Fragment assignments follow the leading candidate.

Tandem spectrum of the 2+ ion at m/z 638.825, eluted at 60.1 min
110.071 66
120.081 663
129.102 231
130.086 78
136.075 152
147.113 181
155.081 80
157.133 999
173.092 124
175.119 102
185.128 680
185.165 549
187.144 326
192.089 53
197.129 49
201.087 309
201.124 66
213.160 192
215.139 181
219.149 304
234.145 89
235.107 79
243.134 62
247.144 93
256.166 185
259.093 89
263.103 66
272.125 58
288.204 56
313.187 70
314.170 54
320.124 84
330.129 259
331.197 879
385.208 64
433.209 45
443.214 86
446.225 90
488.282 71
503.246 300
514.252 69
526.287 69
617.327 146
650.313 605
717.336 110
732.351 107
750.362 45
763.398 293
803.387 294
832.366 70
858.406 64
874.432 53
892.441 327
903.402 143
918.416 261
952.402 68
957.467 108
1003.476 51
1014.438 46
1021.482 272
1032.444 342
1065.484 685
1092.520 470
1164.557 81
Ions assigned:
147.113: y1 +K
234.145: y2 +S
331.197: y3 +P
446.225: y4 +D
503.246: y5 +G
650.313: y6 +F
763.398: y7 +I
892.441: y8 +E
1021.482: y9 +E
1092.520: y10 +A
185.128: b2 +AL
256.166: b3 +A
385.208: b4 +E
514.252: b5 +E
129.102: y1-H2O
130.086: y1-NH3
313.187: y3-H2O
314.170: y3-NH3
874.432: y8-H2O
1003.476: y9-H2O
157.133: a2
173.092: internal AE-CO
201.087: internal AE
215.139: internal EI-CO
243.134: internal EI
259.093: internal EE
320.124: internal FGD
330.129: internal AEE
433.209: internal IFGD
443.214: internal LAEE
120.081: F immonium
Candidate: ALAEEIFGDPSK
Probability correct: 99%
Modified residues: none
Elemental formula: C57H89N13O20
Theoretical neutral mass: 1275.6347 Da
Bond coverage: 10 of 11
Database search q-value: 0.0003
Order not fixed by the main ion series: A1-L2
Probably mixed in: FVEADFTYMR (2+), giving y1 175.119, b2 247.144, y5 717.336, y6 832.366, y7 903.402, y8 1032.444

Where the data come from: Proteolysis was carried out with trypsin. For these measurements the instrument was Orbitrap Exploris 480 and fragmentation was done by HCD.